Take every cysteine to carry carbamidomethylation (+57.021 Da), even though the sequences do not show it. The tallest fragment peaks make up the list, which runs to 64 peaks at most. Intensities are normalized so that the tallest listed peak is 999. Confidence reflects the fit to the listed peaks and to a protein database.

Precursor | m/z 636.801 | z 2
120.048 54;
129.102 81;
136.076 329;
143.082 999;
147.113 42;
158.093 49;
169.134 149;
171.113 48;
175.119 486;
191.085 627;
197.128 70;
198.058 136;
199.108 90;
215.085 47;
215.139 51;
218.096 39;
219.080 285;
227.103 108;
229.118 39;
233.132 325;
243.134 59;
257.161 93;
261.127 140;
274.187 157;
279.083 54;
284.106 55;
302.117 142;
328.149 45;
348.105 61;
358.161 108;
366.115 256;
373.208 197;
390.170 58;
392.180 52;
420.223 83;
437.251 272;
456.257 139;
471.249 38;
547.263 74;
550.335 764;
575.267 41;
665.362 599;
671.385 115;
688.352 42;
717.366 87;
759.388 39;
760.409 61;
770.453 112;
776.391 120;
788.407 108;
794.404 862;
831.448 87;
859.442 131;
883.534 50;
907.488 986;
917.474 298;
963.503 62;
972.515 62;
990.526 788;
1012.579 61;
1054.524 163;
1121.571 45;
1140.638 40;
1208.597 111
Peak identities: y1 +R 175.12 | y2 +V 274.19 | y3 +Y 437.25 | y4 +L 550.34 | y5 +D 665.36 | y6 +E 794.40 | y7 +L 907.49 | y8 +M[Oxidation] 1054.52 | b2 +SM 219.08 | b3 +M[Oxidation] 366.12 | y1-17 158.09 | y2-17 257.16 | y3-17 420.22 | y6-18 776.39 | y8-64 990.53 | y9-64 1121.57 | b3-64 302.12 | b3-18 348.11 | a2 191.09 | LE-28 internal 215.14 | DL internal 229.12 | M[Oxidation]L-28 internal 233.13 | LE internal 243.13 | M[Oxidation]L internal 261.13 | MM[Oxidation] internal 279.08 | LED internal 358.16 | M[Oxidation]LE internal 390.17 | DLY internal 392.18 | LEDL internal 471.25 | Imm-Y 136.08
Sequence: SMM[Oxidation]LEDLYVR
Certainty: near certain
From protein: SFRICE_002781 (LOC118262911, A0A2H1WBC0)
Species: Spodoptera frugiperda
Neutral mass: 1271.587 Da
Order taken from the database: S1-M2

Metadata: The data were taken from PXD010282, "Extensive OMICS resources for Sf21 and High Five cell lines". The study covers Spodoptera frugiperda and Trichoplusia ni. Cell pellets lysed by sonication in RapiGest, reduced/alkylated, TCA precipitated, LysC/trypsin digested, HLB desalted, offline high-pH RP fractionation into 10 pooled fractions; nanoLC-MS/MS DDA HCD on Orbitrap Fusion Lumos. Sample conditions: strain: Sf21; material: cells; extract: tryptic peptides, high pH reversed-phase prefractionated; method: MaxQuant Andromeda peak list, HCD FTMS. Peptides were generated by digestion with trypsin. Peaks come from MaxQuant's processed lists, in which most multiply charged fragments are given as 1+.